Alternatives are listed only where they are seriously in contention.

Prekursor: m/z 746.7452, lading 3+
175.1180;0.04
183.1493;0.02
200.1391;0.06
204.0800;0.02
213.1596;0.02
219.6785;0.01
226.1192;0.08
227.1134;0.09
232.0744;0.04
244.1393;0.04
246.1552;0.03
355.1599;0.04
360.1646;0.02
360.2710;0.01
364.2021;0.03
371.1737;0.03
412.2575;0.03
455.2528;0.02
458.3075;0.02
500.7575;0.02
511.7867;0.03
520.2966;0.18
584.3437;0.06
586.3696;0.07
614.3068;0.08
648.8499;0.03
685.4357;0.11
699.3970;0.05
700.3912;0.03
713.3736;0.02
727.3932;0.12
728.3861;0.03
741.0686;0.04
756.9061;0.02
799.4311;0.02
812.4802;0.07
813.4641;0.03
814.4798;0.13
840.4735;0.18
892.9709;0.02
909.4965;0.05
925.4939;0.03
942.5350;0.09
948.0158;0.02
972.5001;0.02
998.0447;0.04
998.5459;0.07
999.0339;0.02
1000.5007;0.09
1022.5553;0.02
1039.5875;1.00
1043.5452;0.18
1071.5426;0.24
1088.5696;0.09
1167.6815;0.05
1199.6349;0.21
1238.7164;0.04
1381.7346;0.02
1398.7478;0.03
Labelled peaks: 175.1180 (y1 +R), 246.1552 (y2 +A), 458.3075 (y4 +IV), 586.3696 (y5 +Q), 685.4357 (y6 +V), 814.4798 (y7 +E), 942.5350 (y8 +Q), 1039.5875 (y9 +P), 520.2966 (y9^2), 1167.6815 (y10 +K), 584.3437 (y10^2), 1238.7164 (y11 +A), 1398.7478 (y12 +C[Carbamidomethyl]), 892.9709 (y15^2 +C[Carbamidomethyl]II), 998.0447 (y17^2 +PL), 244.1393 (b2 +SR), 614.3068 (b5 +PLC[Carbamidomethyl]), 727.3932 (b6 +I), 364.2021 (b6^2), 840.4735 (b7 +I), 1000.5007 (b8 +C[Carbamidomethyl]), 500.7575 (b8^2), 1071.5426 (b9 +A), 1199.6349 (b10 +K), 648.8499 (b11^2 +P), 1022.5553 (y9-NH3), 511.7867 (y9-NH3^2), 1381.7346 (y12-NH3), 227.1134 (b2-NH3), 699.3970 (a6), 812.4802 (a7), 1043.5452 (a9), 741.0686 (precursor-NH3^3), 200.1391 (internal-AK), 204.0800 (internal-C[Carbamidomethyl]A-CO), 213.1596 (internal-IV), 226.1192 (internal-PQ), 232.0744 (internal-C[Carbamidomethyl]A), 355.1599 (internal-PQE), 371.1737 (internal-PLC[Carbamidomethyl]), 412.2575 (internal-QIVA), 998.5459 (y17^2+i)
Peptide: SRPLC[Carbamidomethyl]IIC[Carbamidomethyl]AKPQEVQIVAR
Reliability: 0.99
Modifications: carbamidomethylation on C5 and carbamidomethylation on C8
Mass error: +0.0 ppm
Explained intensity: 89%
Bonds covered: 15 of 18
Taxon: Aspergillus brasiliensis
Neutral mass: 2237.214 Da
Order not fixed by the main ion series: S1-R2, P3-L4, I16-V17

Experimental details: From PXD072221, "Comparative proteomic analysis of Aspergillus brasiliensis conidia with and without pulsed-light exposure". Sample organism: Aspergillus brasiliensis CBS 101740. Sample details: strain: CBS 101740; material: conidia; treatment: pulsed light; dose: 1.24 J/cm2. Proteins were proteolysed with trypsin. Spectrometer: Q Exactive HF.